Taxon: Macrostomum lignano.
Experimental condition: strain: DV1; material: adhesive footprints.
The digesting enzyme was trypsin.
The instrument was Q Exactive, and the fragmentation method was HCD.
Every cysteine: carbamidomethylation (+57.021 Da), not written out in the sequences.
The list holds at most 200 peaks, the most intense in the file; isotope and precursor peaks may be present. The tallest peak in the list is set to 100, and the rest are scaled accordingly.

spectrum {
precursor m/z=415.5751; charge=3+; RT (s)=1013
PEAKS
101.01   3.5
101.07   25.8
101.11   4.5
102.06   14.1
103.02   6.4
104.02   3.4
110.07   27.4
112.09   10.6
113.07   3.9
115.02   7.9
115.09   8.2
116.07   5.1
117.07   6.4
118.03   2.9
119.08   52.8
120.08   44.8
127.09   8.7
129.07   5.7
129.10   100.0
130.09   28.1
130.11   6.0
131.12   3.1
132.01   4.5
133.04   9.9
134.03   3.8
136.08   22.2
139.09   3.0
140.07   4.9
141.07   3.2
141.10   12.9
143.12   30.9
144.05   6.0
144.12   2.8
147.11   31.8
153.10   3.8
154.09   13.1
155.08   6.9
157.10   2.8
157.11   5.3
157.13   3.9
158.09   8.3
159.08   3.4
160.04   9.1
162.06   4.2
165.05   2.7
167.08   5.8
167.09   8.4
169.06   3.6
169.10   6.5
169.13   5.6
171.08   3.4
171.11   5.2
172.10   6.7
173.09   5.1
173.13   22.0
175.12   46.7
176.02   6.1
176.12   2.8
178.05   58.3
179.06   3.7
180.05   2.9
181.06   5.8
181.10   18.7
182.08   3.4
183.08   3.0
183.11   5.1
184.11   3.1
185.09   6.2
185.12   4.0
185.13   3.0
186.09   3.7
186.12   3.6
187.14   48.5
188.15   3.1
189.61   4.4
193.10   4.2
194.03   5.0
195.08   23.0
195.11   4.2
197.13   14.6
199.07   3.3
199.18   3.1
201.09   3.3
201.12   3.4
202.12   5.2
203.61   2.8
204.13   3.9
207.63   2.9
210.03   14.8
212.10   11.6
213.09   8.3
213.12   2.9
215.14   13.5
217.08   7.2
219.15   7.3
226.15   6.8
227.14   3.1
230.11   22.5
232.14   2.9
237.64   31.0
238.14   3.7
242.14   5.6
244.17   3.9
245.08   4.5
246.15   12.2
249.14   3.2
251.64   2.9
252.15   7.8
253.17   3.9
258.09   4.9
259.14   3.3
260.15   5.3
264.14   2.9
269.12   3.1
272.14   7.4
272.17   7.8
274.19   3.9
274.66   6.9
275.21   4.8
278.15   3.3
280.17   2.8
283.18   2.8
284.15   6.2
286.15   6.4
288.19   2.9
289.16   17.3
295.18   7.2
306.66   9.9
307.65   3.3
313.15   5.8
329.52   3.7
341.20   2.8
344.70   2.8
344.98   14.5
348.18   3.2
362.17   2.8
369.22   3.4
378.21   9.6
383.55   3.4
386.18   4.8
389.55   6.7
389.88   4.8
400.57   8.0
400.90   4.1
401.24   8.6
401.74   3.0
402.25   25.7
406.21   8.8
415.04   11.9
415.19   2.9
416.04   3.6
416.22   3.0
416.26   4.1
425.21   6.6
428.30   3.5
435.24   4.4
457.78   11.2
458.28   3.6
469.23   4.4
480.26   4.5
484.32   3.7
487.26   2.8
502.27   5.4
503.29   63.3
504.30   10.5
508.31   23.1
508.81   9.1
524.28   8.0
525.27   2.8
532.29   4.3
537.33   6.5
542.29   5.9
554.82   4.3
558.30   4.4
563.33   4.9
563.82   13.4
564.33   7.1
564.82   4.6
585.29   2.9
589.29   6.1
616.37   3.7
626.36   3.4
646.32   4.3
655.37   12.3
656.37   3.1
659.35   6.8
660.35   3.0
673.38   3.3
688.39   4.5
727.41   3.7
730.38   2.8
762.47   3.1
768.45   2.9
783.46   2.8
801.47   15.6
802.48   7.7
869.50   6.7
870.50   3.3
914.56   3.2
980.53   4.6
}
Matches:
  TQTIIRPCKK (confidence 90%)
Formula: C53H97N17O15S
Mass error: -2.9 ppm
Share of listed intensity explained: 23%
Backbone bonds with an ion: 8 of 9
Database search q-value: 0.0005
Identified fragments: [(147.11, "y1+"), (275.21, "y2+"), (435.24, "y3+"), (532.29, "y4+"), (688.39, "y5+"), (344.70, "y5++"), (801.47, "y6+"), (401.24, "y6++"), (914.56, "y7+"), (457.78, "y7++"), (508.31, "y8++"), (230.11, "b2+"), (129.10, "y1-H2O+"), (130.09, "y1-NH3+"), (563.33, "y9-H2O++"), (563.82, "y9-NH3++"), (212.10, "b2-H2O+"), (213.09, "b2-NH3+"), (313.15, "b3-H2O+"), (202.12, "a2+"), (101.07, "Q immonium"), (101.11, "K immonium"), (112.09, "R-NH3 immonium"), (133.04, "C(cam) immonium"), (130.11, "y1-H2O+ isotope"), (401.74, "y6++ isotope"), (458.28, "y7++ isotope"), (508.81, "y8++ isotope"), (564.33, "y9-NH3++ isotope"), (564.82, "y9-NH3++ 2nd isotope"), (802.48, "y6+ isotope")]